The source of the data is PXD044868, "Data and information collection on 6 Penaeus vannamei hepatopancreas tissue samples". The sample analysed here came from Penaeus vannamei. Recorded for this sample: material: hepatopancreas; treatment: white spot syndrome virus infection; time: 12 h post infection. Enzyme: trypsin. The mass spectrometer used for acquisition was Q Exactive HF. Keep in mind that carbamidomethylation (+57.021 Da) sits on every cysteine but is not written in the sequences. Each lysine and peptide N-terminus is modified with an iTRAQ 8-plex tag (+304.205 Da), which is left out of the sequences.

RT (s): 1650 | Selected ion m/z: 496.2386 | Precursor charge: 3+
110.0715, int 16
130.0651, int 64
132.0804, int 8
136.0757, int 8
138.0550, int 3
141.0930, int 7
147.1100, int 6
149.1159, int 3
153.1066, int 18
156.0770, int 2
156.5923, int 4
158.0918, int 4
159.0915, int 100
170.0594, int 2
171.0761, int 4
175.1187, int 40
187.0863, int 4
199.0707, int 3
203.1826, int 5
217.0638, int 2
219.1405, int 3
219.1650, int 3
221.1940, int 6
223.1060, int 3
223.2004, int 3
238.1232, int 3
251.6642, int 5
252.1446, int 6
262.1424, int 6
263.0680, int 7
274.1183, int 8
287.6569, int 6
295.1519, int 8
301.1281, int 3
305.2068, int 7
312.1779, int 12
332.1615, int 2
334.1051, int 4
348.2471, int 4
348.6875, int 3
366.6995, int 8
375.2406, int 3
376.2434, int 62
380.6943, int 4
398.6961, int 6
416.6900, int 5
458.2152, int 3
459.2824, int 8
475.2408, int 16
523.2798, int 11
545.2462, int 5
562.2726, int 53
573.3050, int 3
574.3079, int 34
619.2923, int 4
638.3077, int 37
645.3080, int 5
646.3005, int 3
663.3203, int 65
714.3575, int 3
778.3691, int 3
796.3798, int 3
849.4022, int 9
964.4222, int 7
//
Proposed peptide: AM[Oxidation]DWTSYHR (0.99)
Mass error: -2.5 ppm | Backbone bonds with an ion: 8 of 8 | Organism: Penaeus vannamei | Measured neutral mass: 1485.694 Da
Peak annotations:
175.1187 y(1)
312.1779 y(2)
156.5923 y(2)++
475.2408 y(3)
238.1232 y(3)++
562.2726 y(4)
663.3203 y(5)
332.1615 y(5)++
849.4022 y(6)
964.4222 y(7)
376.2434 b(1)
523.2798 b(2)
638.3077 b(3)
158.0918 y(1)-NH3
295.1519 y(2)-NH3
458.2152 y(3)-NH3
545.2462 y(4)-NH3
645.3080 y(5)-H2O
646.3005 y(5)-NH3
416.6900 y(6)-NH3++
459.2824 b(2)-CH4SO
263.0680 int M[Oxidation]D
301.1281 int YH
110.0715 immonium H
136.0757 immonium Y
159.0915 immonium W